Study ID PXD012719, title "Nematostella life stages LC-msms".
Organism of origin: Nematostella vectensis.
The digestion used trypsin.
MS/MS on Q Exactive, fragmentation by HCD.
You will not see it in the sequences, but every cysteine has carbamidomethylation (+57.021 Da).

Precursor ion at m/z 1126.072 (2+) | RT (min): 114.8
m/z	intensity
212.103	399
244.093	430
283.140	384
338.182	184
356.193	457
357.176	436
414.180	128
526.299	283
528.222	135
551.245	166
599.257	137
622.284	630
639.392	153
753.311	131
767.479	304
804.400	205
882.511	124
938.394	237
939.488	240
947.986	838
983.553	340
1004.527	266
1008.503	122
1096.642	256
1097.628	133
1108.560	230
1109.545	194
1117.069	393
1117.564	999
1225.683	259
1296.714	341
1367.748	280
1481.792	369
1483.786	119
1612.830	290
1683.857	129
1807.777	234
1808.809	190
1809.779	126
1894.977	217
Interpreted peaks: y3 +HSL 356.193; y5 +GL 526.299; y6 +L 639.392; y7 +K 767.479; y8 +D 882.511; y9 +T 983.553; y10 +I 1096.642; y11 +E 1225.683; y12 +A 1296.714; y13 +A 1367.748; y14 +N 1481.792; y15 +M 1612.830; y16 +A 1683.857; y18 +PN 1894.977; y18^2 947.986; y19^2 +L 1004.527; b2 +QD 244.093; b3 +L 357.176; y3-18 338.182; b5-17 551.245; b6-17 622.284; b7-17 753.311; b9-17 938.394; b18-18^2 939.488; b19-17^2 1008.503; precursor-18^2 1117.069; precursor-17^2 1117.564; internal PN 212.103; internal PNA 283.140; internal PNAM 414.180; internal PNAMN 528.222; internal PNAMNA 599.257
Match: QDLPNAMNAAEITDKLGLHSL
Assignment confidence: secure
Modified residues: none | Chemical formula: C96H159N27O33S | Calculated monoisotopic mass: 2250.1314 Da | Explained intensity: 88% | Cleavages seen: 15 of 20 | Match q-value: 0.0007 | Protein: ADP-ribosylation factor (NEMVEDRAFT_v1g242285, A7S214) | Protein's organism: Nematostella vectensis | Measured neutral mass: 2250.129 Da | Peptide ends: one end was not made by the enzyme | Order not fixed by the main ion series: Q1-D2, P4-N5, G17-L18, H19-L21